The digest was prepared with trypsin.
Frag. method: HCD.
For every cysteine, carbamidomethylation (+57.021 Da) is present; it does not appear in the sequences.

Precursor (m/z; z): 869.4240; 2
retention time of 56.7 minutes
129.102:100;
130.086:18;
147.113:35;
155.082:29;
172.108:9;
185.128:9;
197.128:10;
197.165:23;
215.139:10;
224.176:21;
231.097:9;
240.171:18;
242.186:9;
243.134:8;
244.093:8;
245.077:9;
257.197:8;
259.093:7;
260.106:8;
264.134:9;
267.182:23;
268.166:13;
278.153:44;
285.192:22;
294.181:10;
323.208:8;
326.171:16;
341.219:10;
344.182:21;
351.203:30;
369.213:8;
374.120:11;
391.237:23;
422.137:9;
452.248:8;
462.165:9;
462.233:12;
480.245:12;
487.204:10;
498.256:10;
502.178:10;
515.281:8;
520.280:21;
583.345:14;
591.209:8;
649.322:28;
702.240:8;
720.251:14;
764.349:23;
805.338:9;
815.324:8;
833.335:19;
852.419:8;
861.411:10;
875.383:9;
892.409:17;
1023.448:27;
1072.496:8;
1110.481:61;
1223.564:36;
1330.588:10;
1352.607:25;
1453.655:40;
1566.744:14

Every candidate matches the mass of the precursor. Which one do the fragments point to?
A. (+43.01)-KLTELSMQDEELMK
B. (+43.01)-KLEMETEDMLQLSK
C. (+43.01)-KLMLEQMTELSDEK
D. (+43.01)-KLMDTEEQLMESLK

Option A. b and y ions that find a matching peak: 16 for A, 5 for B, 5 for C and 5 for D.

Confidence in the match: 0.99
Ion assignments: 147.113: y1 | 278.153: y2 | 391.237: y3 | 520.280: y4 | 649.322: y5 | 764.349: y6 | 892.409: y7 | 1023.448: y8 | 1110.481: y9 | 1223.564: y10 | 1352.607: y11 | 1453.655: y12 | 1566.744: y13 | 172.108: b1 | 285.192: b2 | 515.281: b4 | 129.102: y1-18 | 130.086: y1-17 | 875.383: y7-17 | 267.182: b2-18 | 268.166: b2-17 | 369.213: b3-17 | 498.256: b4-17 | 1072.496: b9-17 | 1330.588: b11-17 | 257.197: a2 | 197.128: int. LT-18 | 215.139: int. LT | 231.097: int. TE | 243.134: int. EL | 244.093: int. QD | 245.077: int. DE | 259.093: int. EE | 260.106: int. MQ | 326.171: int. LTE-18 | 344.182: int. LTE | 374.120: int. DEE | 462.165: int. SMQD | 487.204: int. DEEL | 502.178: int. QDEE